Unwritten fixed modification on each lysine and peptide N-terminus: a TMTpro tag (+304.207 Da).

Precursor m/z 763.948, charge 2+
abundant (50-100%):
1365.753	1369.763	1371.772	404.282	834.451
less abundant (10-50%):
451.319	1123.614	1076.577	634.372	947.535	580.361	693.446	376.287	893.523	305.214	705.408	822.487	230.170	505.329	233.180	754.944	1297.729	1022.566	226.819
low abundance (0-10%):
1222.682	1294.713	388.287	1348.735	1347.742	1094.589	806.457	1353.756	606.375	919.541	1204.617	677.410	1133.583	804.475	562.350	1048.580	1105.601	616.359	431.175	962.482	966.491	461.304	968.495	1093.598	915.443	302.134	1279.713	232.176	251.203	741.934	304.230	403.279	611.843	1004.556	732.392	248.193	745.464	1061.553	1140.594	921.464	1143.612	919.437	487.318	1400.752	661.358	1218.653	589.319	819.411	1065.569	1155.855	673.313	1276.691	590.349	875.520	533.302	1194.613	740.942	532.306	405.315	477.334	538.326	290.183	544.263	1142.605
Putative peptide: VTEAELEK
Assignment confidence: 99%
PTMs: only the fixed ones
Formula: C55[13C]14H117N11[15N]4O22
Organism: Bdellovibrio bacteriovorus
Marked peaks: 451.319 = y1, 580.361 = y2, 693.446 = y3, 822.487 = y4, 893.523 = y5, 1022.566 = y6, 1123.614 = y7, 404.282 = b1, 505.329 = b2, 634.372 = b3, 705.408 = b4, 834.451 = b5, 947.535 = b6, 1076.577 = b7, 562.350 = y2-H2O, 804.475 = y4-H2O, 875.520 = y5-H2O, 1004.556 = y6-H2O, 1105.601 = y7-H2O, 487.318 = b2-H2O, 616.359 = b3-H2O, 376.287 = a1, 477.334 = a2, 606.375 = a3, 677.410 = a4, 806.457 = a5, 919.541 = a6, 1048.580 = a7, 754.944 = p-H2O++, 302.134 = int. TEA, 431.175 = int. TEAE, 305.214 = tag ion

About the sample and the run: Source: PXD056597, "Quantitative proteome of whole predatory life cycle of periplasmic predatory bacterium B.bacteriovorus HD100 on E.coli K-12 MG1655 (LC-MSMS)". The sample was prepared from Bdellovibrio bacteriovorus HD100. The sample: strain: HD100 and K-12 MG1655; material: cell pellet; genotype: wild type; medium: Ca/HEPES buffer. Proteins were subjected to digestion with trypsin. Source instrument: Orbitrap Fusion Lumos.